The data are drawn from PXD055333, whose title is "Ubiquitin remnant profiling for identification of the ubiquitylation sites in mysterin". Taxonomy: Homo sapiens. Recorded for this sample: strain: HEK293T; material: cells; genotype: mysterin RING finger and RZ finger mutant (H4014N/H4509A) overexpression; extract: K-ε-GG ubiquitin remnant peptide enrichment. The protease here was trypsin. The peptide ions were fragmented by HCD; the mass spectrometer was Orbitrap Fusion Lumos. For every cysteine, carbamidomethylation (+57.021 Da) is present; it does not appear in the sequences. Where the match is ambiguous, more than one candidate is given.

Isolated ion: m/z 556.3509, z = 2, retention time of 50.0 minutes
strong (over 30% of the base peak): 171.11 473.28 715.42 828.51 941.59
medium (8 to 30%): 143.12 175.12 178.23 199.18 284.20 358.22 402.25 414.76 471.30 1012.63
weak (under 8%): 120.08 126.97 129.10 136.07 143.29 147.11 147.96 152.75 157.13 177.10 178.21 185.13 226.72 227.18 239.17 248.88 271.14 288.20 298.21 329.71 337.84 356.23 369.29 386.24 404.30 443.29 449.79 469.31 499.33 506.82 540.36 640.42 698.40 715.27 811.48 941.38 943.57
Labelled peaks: y1 +R = 175.12; y2 +L = 288.20; y3 +N = 402.25; y4 +A = 473.28; y5 +K(gg) = 715.42; y5++ = 358.22; y6 +L = 828.51; y6++ = 414.76; y7 +I = 941.59; y7++ = 471.30; y8 +A = 1012.63; y8++ = 506.82; b2 +VA = 171.11; b3 +I = 284.20; y5-NH3 = 698.40; y6-NH3 = 811.48; a2 = 143.12; int AI-CO = 157.13; int AI = 185.13; int IL-CO = 199.18; int IL = 227.18; int AIL = 298.21; int LK(gg) = 356.23; int ILK(gg) = 469.31; int AILK(gg) = 540.36
Candidates:
- VAILK(gg)ANLR [99%]
Modified residues: a diglycine remnant of ubiquitin on K5; Molecular formula: C49H90N16O13; Theoretical neutral mass: 1110.6873 Da; Backbone bonds with an ion: 8 of 8; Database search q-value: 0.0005; Source protein: Transitional endoplasmic reticulum ATPase (VCP, P55072); Protein positions: 654-662; Taxon: Homo sapiens; Measured neutral mass: 1110.687 Da; Residues whose order the peaks leave open: none